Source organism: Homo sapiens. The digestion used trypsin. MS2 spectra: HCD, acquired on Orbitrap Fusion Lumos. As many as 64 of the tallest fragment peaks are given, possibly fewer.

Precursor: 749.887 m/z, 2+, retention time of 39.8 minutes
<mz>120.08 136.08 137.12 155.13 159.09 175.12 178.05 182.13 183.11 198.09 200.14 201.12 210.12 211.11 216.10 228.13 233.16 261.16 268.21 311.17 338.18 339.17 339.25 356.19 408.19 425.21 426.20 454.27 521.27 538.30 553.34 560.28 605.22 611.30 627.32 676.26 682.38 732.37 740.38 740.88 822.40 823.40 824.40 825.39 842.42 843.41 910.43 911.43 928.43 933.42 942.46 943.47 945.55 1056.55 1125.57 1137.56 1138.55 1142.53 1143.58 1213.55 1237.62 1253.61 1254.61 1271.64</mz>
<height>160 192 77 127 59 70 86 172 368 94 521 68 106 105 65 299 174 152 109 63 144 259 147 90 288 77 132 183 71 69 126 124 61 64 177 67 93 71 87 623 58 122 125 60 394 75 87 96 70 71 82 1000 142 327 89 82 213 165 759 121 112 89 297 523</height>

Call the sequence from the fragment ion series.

The 2+ precursor ion, m/z 749.887, has neutral mass 1497.759 Da.

y series (read from the C-terminus; start 19.018, water plus a proton):
y1 155.13: +136.11 = K(+8.01)
y2 268.21: +113.08 = L/I
y3 339.25: +71.04 = A
y4 454.27: +115.02 = D
y5 553.34: +99.07 = V
y6 682.38: +129.04 = E
y7 842.42: +160.04 = C(+57.02)
y8 943.47: +101.05 = T
y9 1056.55: +113.08 = L/I
y10 1143.58: +87.03 = S
y11 1271.64: +128.06 = Q
The last y ion falls 227.13 short of MH+, which corresponds to a gap, perhaps A + R, or L/I + N, or Q + V

Take a proton (1.007) as the start and read the b series from the N-terminus:
b2 228.13: +227.12 = a gap, perhaps A + R, or L/I + N, or Q + V
b3 356.19: +128.06 = Q

Partial sequence: [227.12 Da]QSLTC[Carbamidomethyl]EVDALK[Label:13C(6)15N(2)]. Any L could be I.

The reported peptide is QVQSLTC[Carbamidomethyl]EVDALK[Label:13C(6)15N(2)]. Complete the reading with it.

Gap 227.12 -> QV (227.127)
Whole peptide: calculated 1497.759 Da, measured 1497.759.

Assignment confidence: firm, 99%
Fragment matches: 943.47 -> y8, 1143.58 -> y10, 740.88 -> precursor-H2O 2+, 1271.64 -> y11, 200.14 -> a2, 842.42 -> y7, 183.11 -> int(SL-H2O), 1056.55 -> y9, 228.13 -> b2, 1254.61 -> y11-NH3, 339.17 -> b3-NH3, 454.27 -> y4, 627.32 -> y11-H2O 2+, 339.25 -> y3, 338.18 -> b3-H2O, 426.20 -> b4-NH3, 155.13 -> y1, 553.34 -> y5, 824.40 -> y7-H2O, 1213.55 -> b11-H2O, 268.21 -> y2, 210.12 -> b2-H2O, 211.11 -> b2-NH3, 198.09 -> int(QS-H2O), 682.38 -> y6, 356.19 -> b3, 1125.57 -> y10-H2O, 425.21 -> b4-H2O, 137.12 -> y1-H2O, 928.43 -> b8-H2O, 538.30 -> b5-H2O, 201.12 -> int(SL), 216.10 -> int(QS), 825.39 -> y7-NH3